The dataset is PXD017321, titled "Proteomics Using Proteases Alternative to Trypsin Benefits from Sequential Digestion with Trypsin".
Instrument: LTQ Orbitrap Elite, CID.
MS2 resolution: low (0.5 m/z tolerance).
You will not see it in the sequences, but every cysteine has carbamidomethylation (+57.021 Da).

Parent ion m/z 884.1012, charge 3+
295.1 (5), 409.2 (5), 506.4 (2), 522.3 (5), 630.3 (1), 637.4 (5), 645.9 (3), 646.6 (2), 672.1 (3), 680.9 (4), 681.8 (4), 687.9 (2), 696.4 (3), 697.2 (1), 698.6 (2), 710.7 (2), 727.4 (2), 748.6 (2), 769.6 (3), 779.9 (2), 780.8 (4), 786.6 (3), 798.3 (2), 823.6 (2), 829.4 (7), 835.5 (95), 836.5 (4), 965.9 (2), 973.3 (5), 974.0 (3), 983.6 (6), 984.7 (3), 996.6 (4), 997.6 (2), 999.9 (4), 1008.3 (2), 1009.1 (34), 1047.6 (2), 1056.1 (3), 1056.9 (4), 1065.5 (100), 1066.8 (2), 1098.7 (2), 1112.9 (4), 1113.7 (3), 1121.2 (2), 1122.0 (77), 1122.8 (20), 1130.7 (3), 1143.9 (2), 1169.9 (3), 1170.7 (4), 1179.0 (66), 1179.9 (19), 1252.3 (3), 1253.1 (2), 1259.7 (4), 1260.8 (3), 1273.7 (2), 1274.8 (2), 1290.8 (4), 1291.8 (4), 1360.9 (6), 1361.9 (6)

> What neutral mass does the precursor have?
Result 2649.282 Da; calc: (m/z − 1.00728) × 3.

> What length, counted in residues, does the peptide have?
Residue count: 24.

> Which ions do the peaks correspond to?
{"y2": 295.1, "y3": 409.2, "y4": 522.3, "y11 2+": 645.9, "b13 2+": 680.9, "y12 2+": 696.4, "b7": 727.4, "b23 3+": 835.5, "b18 2+": 973.3, "b10": 983.6, "b10 iso1": 984.7, "b20-H2O 2+": 1056.1, "b21 2+": 1122.0, "b11": 1130.7, "b22 2+": 1179.0, "b23 2+": 1252.3, "b12": 1259.7, "b12 iso1": 1260.8, "y11": 1290.8, "y11 iso1": 1291.8}

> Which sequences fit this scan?
KLALGEDAGQFETPEDKDALLNFE
Chance of being right: 0.99